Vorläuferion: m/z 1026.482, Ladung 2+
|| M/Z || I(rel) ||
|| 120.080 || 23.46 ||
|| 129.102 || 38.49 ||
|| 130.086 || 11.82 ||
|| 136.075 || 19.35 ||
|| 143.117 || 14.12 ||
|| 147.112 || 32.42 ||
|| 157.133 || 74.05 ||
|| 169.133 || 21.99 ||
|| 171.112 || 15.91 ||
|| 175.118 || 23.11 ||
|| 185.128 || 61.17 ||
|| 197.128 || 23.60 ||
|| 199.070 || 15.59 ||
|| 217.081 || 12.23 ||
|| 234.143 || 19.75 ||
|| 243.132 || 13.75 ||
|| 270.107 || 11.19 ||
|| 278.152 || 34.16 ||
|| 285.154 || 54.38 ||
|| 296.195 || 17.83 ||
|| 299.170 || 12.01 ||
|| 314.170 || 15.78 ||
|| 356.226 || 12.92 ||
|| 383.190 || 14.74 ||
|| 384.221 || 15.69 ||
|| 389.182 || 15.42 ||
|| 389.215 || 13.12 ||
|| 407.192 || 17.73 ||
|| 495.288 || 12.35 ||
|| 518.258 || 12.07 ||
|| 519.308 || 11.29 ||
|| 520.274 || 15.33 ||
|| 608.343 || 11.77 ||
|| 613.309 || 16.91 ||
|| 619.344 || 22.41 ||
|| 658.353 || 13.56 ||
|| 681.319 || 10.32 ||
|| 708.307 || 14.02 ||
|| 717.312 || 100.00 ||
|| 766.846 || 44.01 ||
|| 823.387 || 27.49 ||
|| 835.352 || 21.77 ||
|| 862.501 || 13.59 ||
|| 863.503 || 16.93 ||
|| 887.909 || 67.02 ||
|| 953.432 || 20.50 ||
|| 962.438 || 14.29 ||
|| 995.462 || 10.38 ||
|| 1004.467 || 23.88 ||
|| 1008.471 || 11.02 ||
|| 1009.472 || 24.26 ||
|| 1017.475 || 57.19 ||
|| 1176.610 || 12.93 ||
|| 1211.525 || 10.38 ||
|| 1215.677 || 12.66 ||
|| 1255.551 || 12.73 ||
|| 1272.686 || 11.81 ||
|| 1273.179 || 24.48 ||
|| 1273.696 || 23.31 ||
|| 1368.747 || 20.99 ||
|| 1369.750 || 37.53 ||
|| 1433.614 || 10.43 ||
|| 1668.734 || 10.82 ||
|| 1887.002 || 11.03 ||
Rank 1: AVNVAGVGEPGEVTDVIEMK + a calcium ion in place of two protons (+37.947 Da) (site open)
Estimated probability: 40%
Other possibilities: none found
Neutral mass: 2050.949 Da
Annotated peaks: 129.10 [y1-H2O]; 130.09 [y1-NH3]; 143.12 [a2]; 147.11 [y1]; 171.11 [b2]; 278.15 [y2]; 285.15 [b3]; 356.23 [a4]; 383.19 [int. PGEV]; 384.22 [b4]; 389.18 [y3-H2O]; 407.19 [y3]; 520.27 [y4]; 619.34 [y5]; 835.35 [b9]; 1017.48 [precursor-H2O^2+]; 1433.61 [b15]; 1668.73 [y16]

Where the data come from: organism=Mus musculus. The study examines how pancreatic cancer-induced cachexia changes the active kinome of skeletal muscle. Mice received orthotopic pancreatic cancer cells or a sham surgery. Quadriceps muscle was collected when tumour-bearing mice showed cachexia and was profiled by kinase inhibitor bead enrichment and LC-MS/MS. enzyme=trypsin. Instrument: Q Exactive HF; fragmentation: HCD.